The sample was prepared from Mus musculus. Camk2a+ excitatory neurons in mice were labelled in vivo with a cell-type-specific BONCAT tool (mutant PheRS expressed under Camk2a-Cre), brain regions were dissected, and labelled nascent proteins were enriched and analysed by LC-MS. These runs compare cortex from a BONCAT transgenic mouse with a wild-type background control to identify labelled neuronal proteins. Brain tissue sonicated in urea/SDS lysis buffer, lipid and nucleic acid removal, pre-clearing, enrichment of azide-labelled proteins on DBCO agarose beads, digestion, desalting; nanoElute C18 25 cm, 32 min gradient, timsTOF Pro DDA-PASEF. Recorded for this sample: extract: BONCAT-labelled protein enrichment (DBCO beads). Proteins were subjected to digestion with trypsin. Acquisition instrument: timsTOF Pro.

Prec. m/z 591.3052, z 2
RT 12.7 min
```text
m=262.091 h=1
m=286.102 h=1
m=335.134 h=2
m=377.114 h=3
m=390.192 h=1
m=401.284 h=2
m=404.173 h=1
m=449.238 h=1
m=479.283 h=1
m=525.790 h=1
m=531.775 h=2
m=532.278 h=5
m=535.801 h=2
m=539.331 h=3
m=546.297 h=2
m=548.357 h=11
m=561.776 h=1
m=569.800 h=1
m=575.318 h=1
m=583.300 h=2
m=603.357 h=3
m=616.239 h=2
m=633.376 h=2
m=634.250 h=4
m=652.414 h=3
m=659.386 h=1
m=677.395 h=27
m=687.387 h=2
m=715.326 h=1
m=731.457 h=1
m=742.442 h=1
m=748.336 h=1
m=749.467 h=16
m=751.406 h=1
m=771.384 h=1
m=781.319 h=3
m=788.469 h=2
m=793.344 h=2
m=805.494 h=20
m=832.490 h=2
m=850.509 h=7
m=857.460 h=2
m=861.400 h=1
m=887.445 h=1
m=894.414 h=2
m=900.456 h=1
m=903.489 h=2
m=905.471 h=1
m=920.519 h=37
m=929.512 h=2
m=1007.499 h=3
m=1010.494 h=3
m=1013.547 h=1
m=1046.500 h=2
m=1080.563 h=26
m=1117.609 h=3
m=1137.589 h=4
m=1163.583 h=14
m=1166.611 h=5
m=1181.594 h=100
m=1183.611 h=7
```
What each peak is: 1181.59: parent, 920.52: y7, 677.40: y5, 1080.56: y8, 805.49: y6, 548.36: y4, 634.25: b5, 1007.50: b8, 781.32: b6, 377.11: b3, 616.24: b5-18, 903.49: y7-17, 531.78: y8-18^2, 894.41: b7, 788.47: y6-17, 401.28: y3, 659.39: y5-18
Proposed sequence: TC[+57.0215]DKEFIIR, 99%
Chemical formula: C51H84N14O16S
Calculated mass: 1180.5910 Da
Mass error: +4.1 ppm
Explained intensity: 68%
Cleavages seen: 8 of 8
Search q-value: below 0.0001
From protein: Ras-specific guanine nucleotide-releasing factor 2 (Rasgrf2, P70392)
Residues: 855-863
Protein's organism: Mus musculus
Residues whose order the peaks leave open: none